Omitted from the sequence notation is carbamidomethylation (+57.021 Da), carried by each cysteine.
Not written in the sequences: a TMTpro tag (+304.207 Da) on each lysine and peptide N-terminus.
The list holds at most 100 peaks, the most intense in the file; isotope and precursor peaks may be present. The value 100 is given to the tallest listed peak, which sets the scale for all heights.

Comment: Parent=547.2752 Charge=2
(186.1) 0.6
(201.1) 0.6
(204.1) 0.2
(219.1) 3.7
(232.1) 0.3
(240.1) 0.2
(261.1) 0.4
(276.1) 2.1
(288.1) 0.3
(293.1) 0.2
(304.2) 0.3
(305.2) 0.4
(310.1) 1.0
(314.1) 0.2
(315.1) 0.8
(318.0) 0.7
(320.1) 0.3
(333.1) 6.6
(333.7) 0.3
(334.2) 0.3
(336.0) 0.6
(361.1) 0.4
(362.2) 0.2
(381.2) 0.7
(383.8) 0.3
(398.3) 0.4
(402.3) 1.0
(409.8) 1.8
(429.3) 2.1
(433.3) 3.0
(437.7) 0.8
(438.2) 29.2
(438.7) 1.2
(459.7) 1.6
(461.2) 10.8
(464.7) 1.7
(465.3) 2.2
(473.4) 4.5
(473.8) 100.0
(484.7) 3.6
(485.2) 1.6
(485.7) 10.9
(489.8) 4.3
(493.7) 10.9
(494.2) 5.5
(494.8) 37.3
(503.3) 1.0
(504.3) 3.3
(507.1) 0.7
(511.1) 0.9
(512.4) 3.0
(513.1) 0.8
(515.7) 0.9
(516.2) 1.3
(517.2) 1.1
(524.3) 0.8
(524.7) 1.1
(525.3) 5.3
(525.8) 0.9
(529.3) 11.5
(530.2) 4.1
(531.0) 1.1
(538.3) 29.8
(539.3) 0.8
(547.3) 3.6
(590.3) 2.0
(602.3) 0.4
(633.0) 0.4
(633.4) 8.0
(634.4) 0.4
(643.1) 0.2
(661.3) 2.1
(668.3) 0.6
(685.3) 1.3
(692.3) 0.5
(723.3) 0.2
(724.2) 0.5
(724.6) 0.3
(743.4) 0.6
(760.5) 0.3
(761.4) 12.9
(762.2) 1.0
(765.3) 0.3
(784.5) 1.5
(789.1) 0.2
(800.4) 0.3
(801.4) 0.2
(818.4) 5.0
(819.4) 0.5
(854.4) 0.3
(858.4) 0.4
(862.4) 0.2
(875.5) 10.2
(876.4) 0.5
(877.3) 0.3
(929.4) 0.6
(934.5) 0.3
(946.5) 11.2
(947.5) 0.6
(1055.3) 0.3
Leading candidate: QAEQGGAE, probability 0.99
Elemental formula: C38[13C]7H73N11[15N]2O18 | Share of listed intensity explained: 29% | From protein: Large ribosomal subunit protein uL10 (rplJ, A0ABY3WEV8) | Neutral mass: 1092.536 Da | Order taken from the database: none
Ion assignments: y2 = 219.1 | y3 = 276.1 | y4 = 333.1 | b1 = 433.3 | y5 = 461.2 | b2 = 504.3 | prec-H2O²⁺ = 538.3 | y6 = 590.3 | b3 = 633.4 | b3 isotope = 634.4 | y7 = 661.3 | b4 = 761.4 | b5 = 818.4 | b5 isotope = 819.4 | b6 = 875.5 | b6 isotope = 876.4 | b7 = 946.5 | b7 isotope = 947.5

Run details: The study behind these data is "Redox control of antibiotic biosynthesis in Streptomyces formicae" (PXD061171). organism=Streptomyces formicae. The sample: material: whole-cell biomass; medium: SFM agar; time: 5 days growth. Proteins were cut into peptides with trypsin. Mass spectrometer Orbitrap Eclipse, fragmentation CID. MS2 resolution: low (0.5 m/z tolerance).